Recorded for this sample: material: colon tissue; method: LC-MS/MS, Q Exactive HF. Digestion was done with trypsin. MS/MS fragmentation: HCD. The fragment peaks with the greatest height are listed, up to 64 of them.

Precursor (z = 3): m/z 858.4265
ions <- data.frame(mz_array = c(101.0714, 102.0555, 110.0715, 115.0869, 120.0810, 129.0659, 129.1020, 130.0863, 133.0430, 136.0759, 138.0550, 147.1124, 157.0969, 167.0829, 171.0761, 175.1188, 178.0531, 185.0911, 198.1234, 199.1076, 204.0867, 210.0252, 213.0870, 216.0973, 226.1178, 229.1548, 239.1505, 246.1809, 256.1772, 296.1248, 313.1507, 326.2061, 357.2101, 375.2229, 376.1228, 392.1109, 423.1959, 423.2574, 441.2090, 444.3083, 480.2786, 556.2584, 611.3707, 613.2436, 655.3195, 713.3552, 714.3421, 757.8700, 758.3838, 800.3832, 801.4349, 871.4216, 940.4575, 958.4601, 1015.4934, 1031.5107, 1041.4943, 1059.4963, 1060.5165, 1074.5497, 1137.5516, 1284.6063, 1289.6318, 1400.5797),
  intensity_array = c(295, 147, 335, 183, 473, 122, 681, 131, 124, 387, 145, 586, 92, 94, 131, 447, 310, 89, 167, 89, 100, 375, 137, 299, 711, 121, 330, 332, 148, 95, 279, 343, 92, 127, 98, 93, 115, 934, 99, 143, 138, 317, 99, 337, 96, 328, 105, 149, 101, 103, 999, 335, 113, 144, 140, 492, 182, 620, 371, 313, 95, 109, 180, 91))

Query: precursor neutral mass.
The neutral mass is 2572.258 Da, from (m/z − 1.00728) × 3.

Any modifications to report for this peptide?
Yes, specifically deamidation on N7 and carbamidomethylation on C16.

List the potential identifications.
VRPSTGN[Deamidated]SASTPQSQC[Carbamidomethyl]LPSEIEVK - 0.99

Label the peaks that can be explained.
101.0714 is Imm-Q, 102.0555 is Imm-E, 120.0810 is b2-NH3++, 129.1020 is y1-H2O+, 130.0863 is y1-NH3+, 133.0430 is Imm-C(cam), 147.1124 is y1+, 229.1548 is y2-NH3+, 239.1505 is b2-NH3+, 246.1809 is y2+, 256.1772 is b2+, 313.1507 is int PQS, 357.2101 is y3-H2O+, 375.2229 is y3+, 441.2090 is int PQSQ, 556.2584 is int PSEIE, 713.3552 is b7+, 757.8700 is y13++, 800.3832 is b8+, 801.4349 is y7+, 871.4216 is b9+, 940.4575 is b10-H2O+, 958.4601 is b10+, 1031.5107 is a11+, 1041.4943 is b11-H2O+, 1059.4963 is b11+, 1074.5497 is y9+, 1284.6063 is b13+, 1289.6318 is y11+